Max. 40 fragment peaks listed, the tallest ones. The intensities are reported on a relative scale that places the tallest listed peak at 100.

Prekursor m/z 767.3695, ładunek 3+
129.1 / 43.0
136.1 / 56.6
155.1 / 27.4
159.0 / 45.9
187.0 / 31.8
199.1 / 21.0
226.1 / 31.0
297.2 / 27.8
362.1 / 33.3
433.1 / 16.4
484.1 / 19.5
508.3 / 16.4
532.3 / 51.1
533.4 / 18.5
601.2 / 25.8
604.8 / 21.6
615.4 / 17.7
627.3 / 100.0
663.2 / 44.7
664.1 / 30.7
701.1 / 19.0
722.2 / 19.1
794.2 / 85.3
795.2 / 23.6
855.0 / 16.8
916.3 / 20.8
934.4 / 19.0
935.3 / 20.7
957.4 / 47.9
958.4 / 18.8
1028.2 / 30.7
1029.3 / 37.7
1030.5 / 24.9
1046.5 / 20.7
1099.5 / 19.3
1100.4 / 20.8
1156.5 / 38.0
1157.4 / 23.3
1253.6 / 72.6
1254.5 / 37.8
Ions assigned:
| m/z | ion |
|---|---|
| 362.1 | y3 +NTK |
| 532.3 | y5 +GL |
| 663.2 | y6 +M |
| 794.2 | y7 +M |
| 957.4 | y8 +Y |
| 1028.2 | y9 +A |
| 1099.5 | y10 +A |
| 1156.5 | y11 +G |
| 1253.6 | y12 +P |
| 627.3 | y12++ |
| 1029.3 | y19++ |
| 187.0 | b2 +SV |
| 934.4 | b9 |
| 129.1 | y1-H2O |
| 226.1 | b3-H2O |
| 484.1 | b5-H2O |
| 916.3 | b9-H2O |
| 159.0 | a2 |
| 601.2 | b6 or b12++ |
| 136.1 | Y immonium |
| 533.4 | y5 M+1 |
| 795.2 | y7 M+1 |
| 958.4 | y8 M+1 |
| 1157.4 | y11 M+1 |
| 1254.5 | y12 M+1 |
Matches: {"SVGEEVGEFLPGAAYMMGLNTK": "confident"}
Theoretical neutral mass: 2299.0865 Da; Precursor error: +0.1 ppm; Intensity explained: 75%; Cleavages seen: 12 of 21; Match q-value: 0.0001

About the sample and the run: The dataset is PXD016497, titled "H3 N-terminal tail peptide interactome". The origin of the sample is Xenopus laevis. Recorded for this sample: material: egg extract; extract: biotinylated H3.3 N-terminal tail peptide pull-down, streptavidin beads. Proteins were digested with trypsin. The mass spectrometer used was Orbitrap Fusion, with HCD as the fragmentation method. Low-resolution MS/MS; allow 0.5 m/z on fragment masses.